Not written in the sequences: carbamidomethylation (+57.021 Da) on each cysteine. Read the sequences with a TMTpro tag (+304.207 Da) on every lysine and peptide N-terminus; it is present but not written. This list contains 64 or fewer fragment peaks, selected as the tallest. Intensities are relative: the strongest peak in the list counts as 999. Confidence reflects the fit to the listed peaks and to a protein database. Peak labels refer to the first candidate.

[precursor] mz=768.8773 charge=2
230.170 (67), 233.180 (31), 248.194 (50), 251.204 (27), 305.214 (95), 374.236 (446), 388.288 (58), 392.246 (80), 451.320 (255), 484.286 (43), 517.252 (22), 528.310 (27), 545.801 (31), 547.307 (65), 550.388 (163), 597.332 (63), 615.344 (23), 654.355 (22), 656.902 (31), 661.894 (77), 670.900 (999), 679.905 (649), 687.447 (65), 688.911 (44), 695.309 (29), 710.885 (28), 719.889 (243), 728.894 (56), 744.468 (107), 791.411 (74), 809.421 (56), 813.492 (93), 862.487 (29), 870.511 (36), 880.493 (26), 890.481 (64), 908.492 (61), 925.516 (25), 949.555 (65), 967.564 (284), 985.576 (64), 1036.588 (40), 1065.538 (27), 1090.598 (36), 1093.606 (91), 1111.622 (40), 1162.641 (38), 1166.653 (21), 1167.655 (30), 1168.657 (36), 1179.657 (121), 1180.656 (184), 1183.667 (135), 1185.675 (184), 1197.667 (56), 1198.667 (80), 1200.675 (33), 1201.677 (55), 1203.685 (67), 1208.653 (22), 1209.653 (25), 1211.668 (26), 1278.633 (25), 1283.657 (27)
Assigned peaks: [(305.214, "cleaved tag"), (451.320, "y1"), (484.286, "y7-H3PO4++"), (528.310, "b3-H3PO4"), (550.388, "y2"), (687.447, "y3"), (695.309, "b4-H3PO4"), (719.889, "precursor-H3PO4++"), (744.468, "y4"), (813.492, "y5-H3PO4"), (870.511, "y6-H3PO4"), (967.564, "y7-H3PO4"), (1065.538, "y7")]
Proposed sequence: S(+79.97)PGS(+79.97)GHVK 0.99
Elemental formula: C48[13C]14H105N13[15N]4O23P2
Monoisotopic mass: 1535.7396 Da
Error: +0.3 ppm
Bonds covered: 5 of 7
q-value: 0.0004
From protein: Tripartite motif-containing protein 2 (TRIM2, Q9C040)
Neutral mass: 1535.740 Da
Order not shown by the fragments: P2-S4

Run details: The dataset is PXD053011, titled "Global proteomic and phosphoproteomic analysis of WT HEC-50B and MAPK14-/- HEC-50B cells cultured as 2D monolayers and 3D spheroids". The analysed material came from Homo sapiens. The sample: strain: HEC-50B; material: cells; time: 12 days culture; extract: phosphopeptides (Fe-NTA enrichment); mixed conditions: wild type and MAPK14 knockout, 2D monolayer and 3D spheroid; fraction: 2. Proteins were digested with trypsin. Instrument and fragmentation method: Orbitrap Exploris 480, HCD.